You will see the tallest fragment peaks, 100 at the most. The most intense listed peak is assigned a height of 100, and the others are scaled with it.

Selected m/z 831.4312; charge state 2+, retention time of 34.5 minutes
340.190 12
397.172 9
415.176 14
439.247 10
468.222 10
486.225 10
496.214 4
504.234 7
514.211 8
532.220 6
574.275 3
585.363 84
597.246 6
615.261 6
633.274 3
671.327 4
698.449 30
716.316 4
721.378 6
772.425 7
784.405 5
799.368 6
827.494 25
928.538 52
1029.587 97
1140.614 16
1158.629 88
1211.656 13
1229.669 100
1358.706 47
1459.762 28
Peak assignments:
  340.190 int(ELP)
  486.225 b5-H2O
  504.234 b5
  585.363 y5
  615.261 b6-H2O
  633.274 b6
  698.449 y6
  716.316 b7-H2O
  721.378 y13-H2O 2+
  827.494 y7
  928.538 y8
  1029.587 y9
  1140.614 y10-H2O
  1158.629 y10
  1211.656 y11-H2O
  1229.669 y11
  1358.706 y12
  1459.762 y13
Best hit: TTTEAETTELPEIVK, 0.99
Modified residues: none
Elemental formula: C71H120N16O29
Error: +4.3 ppm
Share of listed intensity explained: 87%
Bond coverage: 9 of 14
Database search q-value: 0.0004
Precursor neutral mass: 1660.848 Da
Residues whose order the peaks leave open: P11-K15

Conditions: Taxon: Arabidopsis thaliana. For digestion, trypsin was used. The instrument was Q Exactive.